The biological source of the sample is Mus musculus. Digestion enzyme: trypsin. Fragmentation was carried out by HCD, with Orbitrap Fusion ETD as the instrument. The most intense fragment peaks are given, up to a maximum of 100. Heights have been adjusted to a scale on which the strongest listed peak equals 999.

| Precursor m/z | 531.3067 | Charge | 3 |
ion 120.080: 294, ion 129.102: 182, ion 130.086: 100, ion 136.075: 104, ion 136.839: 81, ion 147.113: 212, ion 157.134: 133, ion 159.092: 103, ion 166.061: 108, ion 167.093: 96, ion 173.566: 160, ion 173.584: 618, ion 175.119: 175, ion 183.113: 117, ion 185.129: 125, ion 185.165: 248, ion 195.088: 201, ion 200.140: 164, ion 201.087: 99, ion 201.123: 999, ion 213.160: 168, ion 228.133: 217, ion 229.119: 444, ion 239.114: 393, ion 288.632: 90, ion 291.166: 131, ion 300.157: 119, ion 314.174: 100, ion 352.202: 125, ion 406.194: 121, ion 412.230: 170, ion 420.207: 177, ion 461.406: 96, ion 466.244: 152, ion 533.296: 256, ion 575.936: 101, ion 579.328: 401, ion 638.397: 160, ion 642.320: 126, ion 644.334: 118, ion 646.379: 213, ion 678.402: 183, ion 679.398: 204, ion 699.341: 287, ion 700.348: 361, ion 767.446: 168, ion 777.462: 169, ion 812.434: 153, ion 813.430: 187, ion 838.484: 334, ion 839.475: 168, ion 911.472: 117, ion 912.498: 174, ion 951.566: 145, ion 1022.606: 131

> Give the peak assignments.
- y1-H2O, 129.10
- y1-NH3, 130.09
- y1, 147.11
- a2, 201.12
- b2, 229.12
- internal VEA, 300.16
- internal EAL, 314.17
- y3, 412.23
- y5, 638.40
- y6, 767.45
- y7, 838.48
- y8, 951.57
- y9, 1022.61

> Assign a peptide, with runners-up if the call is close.
#1 DLLVEALAEILHQK (confident, 99%)

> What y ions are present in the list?
y1, y3, y5, y6, y7, y8 and y9.